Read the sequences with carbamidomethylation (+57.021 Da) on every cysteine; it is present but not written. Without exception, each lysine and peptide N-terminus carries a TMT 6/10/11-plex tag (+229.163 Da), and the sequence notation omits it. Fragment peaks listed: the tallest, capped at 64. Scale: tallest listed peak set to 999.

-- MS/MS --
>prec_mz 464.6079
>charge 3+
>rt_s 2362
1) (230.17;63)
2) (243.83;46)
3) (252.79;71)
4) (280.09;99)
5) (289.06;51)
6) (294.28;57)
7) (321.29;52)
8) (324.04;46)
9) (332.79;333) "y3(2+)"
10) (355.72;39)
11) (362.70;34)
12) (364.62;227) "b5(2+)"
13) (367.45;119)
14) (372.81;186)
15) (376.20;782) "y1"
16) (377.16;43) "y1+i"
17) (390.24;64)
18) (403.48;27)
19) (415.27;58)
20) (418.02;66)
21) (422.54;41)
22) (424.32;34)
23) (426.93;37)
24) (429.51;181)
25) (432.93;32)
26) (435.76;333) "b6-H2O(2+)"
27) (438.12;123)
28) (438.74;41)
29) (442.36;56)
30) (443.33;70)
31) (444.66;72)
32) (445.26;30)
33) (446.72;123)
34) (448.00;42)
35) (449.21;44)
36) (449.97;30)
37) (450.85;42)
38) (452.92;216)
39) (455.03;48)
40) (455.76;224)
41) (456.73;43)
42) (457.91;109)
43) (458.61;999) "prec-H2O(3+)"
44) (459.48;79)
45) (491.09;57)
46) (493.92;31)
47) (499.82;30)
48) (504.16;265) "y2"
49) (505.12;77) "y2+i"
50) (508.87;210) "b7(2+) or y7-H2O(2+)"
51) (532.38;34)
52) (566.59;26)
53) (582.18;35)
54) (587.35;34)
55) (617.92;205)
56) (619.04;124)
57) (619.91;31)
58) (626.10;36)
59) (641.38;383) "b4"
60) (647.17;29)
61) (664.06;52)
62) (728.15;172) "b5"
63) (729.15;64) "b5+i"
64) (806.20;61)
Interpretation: QLGLSCQK, fairly high, 95%
Modifications: only the fixed ones
Molecular formula: C54[13C]8H108N14[15N]2O17S
Calculated mass: 1390.8008 Da
Precursor mass error: +0.8 ppm
Explained intensity: 52%
Taxon: Mus musculus
Residues the ladder does not order: Q1-L4

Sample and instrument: Sample from Mus musculus. The digest was prepared with trypsin. Method used for fragmentation: CID. Fragment m/z values are accurate only to about 0.5.